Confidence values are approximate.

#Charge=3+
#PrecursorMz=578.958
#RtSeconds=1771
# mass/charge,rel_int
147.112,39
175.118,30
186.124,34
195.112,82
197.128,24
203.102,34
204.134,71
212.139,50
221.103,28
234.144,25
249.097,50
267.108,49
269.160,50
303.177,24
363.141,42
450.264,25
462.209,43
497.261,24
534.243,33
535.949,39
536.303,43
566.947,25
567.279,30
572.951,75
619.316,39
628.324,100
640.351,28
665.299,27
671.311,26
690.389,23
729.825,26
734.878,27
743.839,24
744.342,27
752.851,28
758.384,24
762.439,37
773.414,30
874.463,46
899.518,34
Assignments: 147.112 is y1 | 204.134 is y2 | 773.414 is y8 | 874.463 is y9 | 628.324 is y12^2+ | 734.878 is y14^2+ | 267.108 is b2 | 186.124 is y2-H2O | 497.261 is y10-H2O^2+ | 619.316 is y12-H2O^2+ | 249.097 is b2-H2O | 363.141 is b3-H2O | 462.209 is b4-H2O | 665.299 is b12-H2O^2+ | 572.951 is parent-H2O^3+ | 197.128 is int(VP)
Top candidate: EHNVPFHTDAAQAIGK
How sure: probable, 90%
Alternative assignments: none
Molecular formula: C76H115N23O24 | Monoisotopic mass: 1733.8485 Da | Share of listed intensity explained: 48% | Backbone bonds with an ion: 6 of 15 | Measured neutral mass: 1733.852 Da | Order not shown by the fragments: E1-H2, N3-V4, P5-H7, D9-I14

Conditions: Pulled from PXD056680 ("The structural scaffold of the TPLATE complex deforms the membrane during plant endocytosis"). Organism(s): Arabidopsis thaliana. The study determines the structure and flexibility of the plant TPLATE endocytic complex by integrative structural approaches including crosslinking mass spectrometry. Digested with trypsin.